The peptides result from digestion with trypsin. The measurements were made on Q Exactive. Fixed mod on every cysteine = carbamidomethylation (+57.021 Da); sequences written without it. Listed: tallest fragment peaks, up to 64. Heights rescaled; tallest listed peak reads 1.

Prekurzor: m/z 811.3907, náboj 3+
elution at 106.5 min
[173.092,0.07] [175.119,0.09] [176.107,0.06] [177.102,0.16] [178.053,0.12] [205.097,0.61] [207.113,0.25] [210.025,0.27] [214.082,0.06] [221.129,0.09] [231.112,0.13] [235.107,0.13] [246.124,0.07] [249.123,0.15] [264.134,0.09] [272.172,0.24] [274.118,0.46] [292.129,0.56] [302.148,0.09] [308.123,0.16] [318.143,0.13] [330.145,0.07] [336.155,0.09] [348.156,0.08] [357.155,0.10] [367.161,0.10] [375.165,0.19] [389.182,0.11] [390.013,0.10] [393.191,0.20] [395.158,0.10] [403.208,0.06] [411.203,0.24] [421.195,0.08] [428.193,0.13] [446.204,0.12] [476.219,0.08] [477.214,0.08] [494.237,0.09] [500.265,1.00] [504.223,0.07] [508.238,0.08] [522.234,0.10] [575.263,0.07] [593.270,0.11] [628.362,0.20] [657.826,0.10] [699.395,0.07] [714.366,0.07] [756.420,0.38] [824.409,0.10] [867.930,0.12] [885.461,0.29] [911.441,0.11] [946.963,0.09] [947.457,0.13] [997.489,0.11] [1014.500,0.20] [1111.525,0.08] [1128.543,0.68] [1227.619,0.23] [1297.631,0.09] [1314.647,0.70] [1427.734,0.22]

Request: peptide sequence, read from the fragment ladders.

The neutral mass of the precursor (m/z 811.3907, 3+) is 2431.150 Da.

y series (read from the C-terminus; start 19.018, water plus a proton):
y1 175.119: +156.101 = R
y2 272.172: +97.053 = P
y3 403.208: +131.036 = M
y4 500.265: +97.057 = P
y5 628.362: +128.097 = K
y6 699.395: +71.033 = A
y7 756.420: +57.025 = G
y8 885.461: +129.041 = E
y9 1014.500: +129.039 = E
y10 1128.543: +114.043 = N
y11 1227.619: +99.076 = V
y12 1314.647: +87.028 = S
y13 1427.734: +113.087 = L/I
From: last y ion; to: whole peptide (MH+); difference: 1004.42 = a gap, left open

Reading the b ions from the N-terminus, with a proton (1.007) as the start:
b2 205.097: +204.090 = maybe F + G; order not shown
b3 292.129: +87.032 = S

b 292.129 plus y 1427.734 differs from the neutral mass plus two protons by 713.30 = a gap, left open

Reading, N- to C-terminus: [gap 204.090]S[gap 713.30]LSVNEEGAKPMPR (unresolved stretches are given as masses). I and L are not distinguished.

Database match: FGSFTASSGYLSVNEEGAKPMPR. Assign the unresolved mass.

FG accounts for the 204.090 gap (calc. 204.090).
FTASSGY accounts for the 713.30 gap (calc. 713.302).
Its calculated mass is 2431.148 Da, and the precursor gives 2431.150.

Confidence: 99%
Assigned peaks:
- int TA, 173.09
- y1, 175.12
- a2, 177.10
- b2, 205.10
- int SF-CO, 207.11
- int FT-CO, 221.13
- int FT-H2O, 231.11
- int SF, 235.11
- int FT, 249.12
- a3, 264.13
- y2, 272.17
- b3-H2O, 274.12
- b3, 292.13
- int SGY, 308.12
- int SFT-H2O, 318.14
- int SFT, 336.16
- int SSGY, 395.16
- y3, 403.21
- y4, 500.27
- b5-H2O, 522.23
- b6-H2O, 593.27
- y5, 628.36
- y12²⁺, 657.83
- y6, 699.40
- y13²⁺, 714.37
- y7, 756.42
- y15²⁺, 824.41
- y16²⁺, 867.93
- y8, 885.46
- y17²⁺, 911.44
- y18²⁺, 946.96
- y18²⁺ M+1, 947.46
- y19²⁺, 997.49
- y9, 1014.50
- y10-NH3, 1111.53
- y10, 1128.54
- y11, 1227.62
- y12-NH3, 1297.63
- y12, 1314.65
- y13, 1427.73